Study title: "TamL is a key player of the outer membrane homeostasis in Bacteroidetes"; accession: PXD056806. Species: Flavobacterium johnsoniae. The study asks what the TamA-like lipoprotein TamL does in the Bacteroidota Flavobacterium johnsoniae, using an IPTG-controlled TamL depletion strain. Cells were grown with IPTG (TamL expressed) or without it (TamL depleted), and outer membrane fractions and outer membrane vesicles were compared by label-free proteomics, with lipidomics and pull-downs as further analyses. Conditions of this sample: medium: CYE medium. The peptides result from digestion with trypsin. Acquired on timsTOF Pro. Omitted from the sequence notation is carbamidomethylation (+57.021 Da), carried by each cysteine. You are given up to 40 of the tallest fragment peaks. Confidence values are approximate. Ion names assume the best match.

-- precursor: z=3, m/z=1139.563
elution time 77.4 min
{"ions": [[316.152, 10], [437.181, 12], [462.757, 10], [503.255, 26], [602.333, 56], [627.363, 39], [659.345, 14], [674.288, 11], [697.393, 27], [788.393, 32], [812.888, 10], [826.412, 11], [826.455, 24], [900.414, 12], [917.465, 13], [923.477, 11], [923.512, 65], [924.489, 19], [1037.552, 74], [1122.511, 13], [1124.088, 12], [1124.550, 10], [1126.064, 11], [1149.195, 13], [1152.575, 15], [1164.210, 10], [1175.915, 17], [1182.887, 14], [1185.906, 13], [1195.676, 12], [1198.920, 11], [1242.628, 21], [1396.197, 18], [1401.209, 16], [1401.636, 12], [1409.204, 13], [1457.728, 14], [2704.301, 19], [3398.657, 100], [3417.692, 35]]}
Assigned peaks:
y6	627.363
y9 +GAA	826.455
y10 +P	923.512
y11 +N	1037.552
y12 +D	1152.575
y17 2+	826.412
y29 2+	1457.728
b4	503.255
b5 +V	602.333
b6 +G	659.345
b7 +E	788.393
y19-H2O 2+	924.489
y25-NH3 2+	1242.628
internal SLD	316.152
Putative peptide: NQFLVGEQPGGFNYTLEVASLDNPGAAPQAGVR - 90%
Mods: none | Chemical formula: C151H230N42O49 | Calculated mass: 3415.6797 Da | Measured neutral mass: 3415.667 Da | Residues whose order the peaks leave open: N1-L4, Q8-L16, E17-L21, G25-A27, P28-R33